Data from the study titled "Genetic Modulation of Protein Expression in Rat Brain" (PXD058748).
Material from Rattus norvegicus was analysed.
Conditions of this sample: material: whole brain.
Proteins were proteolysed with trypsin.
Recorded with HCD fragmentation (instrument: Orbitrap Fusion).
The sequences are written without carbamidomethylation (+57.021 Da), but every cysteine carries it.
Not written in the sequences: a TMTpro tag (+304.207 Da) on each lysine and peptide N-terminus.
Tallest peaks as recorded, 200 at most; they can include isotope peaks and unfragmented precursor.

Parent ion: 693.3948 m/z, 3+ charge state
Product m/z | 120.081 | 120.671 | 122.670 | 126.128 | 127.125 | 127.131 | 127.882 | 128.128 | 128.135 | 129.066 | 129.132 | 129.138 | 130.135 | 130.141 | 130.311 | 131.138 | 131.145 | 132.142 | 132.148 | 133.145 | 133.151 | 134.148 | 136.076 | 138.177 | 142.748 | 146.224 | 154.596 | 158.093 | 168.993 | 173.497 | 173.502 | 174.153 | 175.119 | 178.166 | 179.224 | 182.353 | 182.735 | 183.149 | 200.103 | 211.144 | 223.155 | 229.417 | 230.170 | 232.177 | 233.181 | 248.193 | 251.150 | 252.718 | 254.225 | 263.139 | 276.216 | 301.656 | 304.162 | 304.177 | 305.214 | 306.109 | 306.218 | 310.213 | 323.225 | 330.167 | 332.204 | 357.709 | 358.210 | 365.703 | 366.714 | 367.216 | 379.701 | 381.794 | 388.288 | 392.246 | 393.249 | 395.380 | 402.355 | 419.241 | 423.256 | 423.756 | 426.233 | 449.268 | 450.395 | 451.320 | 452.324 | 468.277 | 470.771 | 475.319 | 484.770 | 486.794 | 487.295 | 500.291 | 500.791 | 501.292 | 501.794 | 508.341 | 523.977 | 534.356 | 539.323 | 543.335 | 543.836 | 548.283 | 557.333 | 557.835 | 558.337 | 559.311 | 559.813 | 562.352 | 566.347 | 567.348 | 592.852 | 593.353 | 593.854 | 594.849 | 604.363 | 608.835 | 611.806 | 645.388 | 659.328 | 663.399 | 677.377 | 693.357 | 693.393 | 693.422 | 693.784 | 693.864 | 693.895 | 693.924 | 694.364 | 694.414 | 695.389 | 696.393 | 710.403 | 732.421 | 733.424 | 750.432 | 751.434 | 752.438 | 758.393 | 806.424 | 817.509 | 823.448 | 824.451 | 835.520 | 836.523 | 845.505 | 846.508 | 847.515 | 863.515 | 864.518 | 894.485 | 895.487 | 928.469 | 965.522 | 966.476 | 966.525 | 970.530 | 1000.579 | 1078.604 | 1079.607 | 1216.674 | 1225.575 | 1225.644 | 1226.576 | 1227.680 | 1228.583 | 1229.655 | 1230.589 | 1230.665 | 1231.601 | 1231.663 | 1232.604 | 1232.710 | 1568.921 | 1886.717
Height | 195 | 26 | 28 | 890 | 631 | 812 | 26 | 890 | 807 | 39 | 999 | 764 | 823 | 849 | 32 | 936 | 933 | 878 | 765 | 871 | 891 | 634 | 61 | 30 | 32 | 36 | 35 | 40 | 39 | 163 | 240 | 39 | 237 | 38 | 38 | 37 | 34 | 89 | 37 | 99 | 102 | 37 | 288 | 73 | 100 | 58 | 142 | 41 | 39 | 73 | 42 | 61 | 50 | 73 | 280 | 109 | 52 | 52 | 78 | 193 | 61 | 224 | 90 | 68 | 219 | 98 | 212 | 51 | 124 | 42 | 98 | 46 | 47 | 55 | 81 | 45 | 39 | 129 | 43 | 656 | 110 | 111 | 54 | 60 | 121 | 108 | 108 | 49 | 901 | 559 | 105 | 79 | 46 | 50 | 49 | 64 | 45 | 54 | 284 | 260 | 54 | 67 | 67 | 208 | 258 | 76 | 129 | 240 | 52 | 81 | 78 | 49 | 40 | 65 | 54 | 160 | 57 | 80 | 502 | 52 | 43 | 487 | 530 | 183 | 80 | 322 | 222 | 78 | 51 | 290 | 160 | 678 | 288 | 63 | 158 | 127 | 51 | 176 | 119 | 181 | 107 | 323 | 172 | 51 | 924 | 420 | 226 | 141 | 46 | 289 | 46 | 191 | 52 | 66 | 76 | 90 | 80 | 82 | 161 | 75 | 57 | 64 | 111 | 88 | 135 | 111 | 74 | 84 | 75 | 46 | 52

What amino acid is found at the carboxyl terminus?
It is lysine (K).

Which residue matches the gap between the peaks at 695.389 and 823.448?
Spacing 128.059 -> glutamine (Q), residue mass 128.059.

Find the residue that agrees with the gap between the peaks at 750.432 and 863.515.
The gap equals 113.083 and corresponds to leucine or isoleucine (L/I), which has a residue mass of 113.084.

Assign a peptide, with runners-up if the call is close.
SGLTSLHLAAQEDK, probability 99%

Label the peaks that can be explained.
- reporter ion, 126.128
- reporter ion, 127.125
- reporter ion, 127.131
- reporter ion, 128.128
- reporter ion, 128.135
- reporter ion, 129.132
- reporter ion, 129.138
- reporter ion, 130.135
- reporter ion, 130.141
- reporter ion, 131.138
- reporter ion, 131.145
- reporter ion, 132.142
- reporter ion, 132.148
- reporter ion, 133.145
- reporter ion, 133.151
- reporter ion, 134.148
- int AQ, 200.103
- int LH-CO, 223.155
- int LH, 251.150
- cleaved tag, 305.214
- cleaved tag 13C, 306.218
- b(1)+, 392.246
- b(2)+, 449.268
- y(1)+, 451.320
- y(1)+ 13C, 452.324
- b(7)++, 500.791
- b(7)++ 13C, 501.292
- b(7)++ 13C2, 501.794
- a(3)+, 534.356
- b(8)++, 557.333
- b(8)++ 13C, 557.835
- b(8)++ 13C2, 558.337
- b(3)+, 562.352
- y(2)+, 566.347
- y(2)+ 13C, 567.348
- b(9)++, 592.852
- b(4)-H2O+, 645.388
- b(4)+, 663.399
- y(3)-H2O+, 677.377
- prec+++, 693.393
- y(3)+, 695.389
- y(3)+ 13C, 696.393
- b(5)-H2O+, 732.421
- b(5)-H2O+ 13C, 733.424
- b(5)+, 750.432
- b(5)+ 13C, 751.434
- b(5)+ 13C2, 752.438
- y(4)-NH3+, 806.424
- y(4)+, 823.448
- y(4)+ 13C, 824.451
- a(6)+, 835.520
- a(6)+ 13C, 836.523
- b(6)-H2O+, 845.505
- b(6)-H2O+ 13C, 846.508
- b(6)-H2O+ 13C2, 847.515
- b(6)+, 863.515
- b(6)+ 13C, 864.518
- y(5)+, 894.485
- y(5)+ 13C, 895.487
- y(6)+, 965.522
- y(6)+ 13C, 966.525
- b(7)+, 1000.579
- y(7)+, 1078.604
- y(7)+ 13C, 1079.607

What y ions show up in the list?
y1, y2, y3, y4, y5, y6 and y7.

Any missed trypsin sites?
No missed cleavages.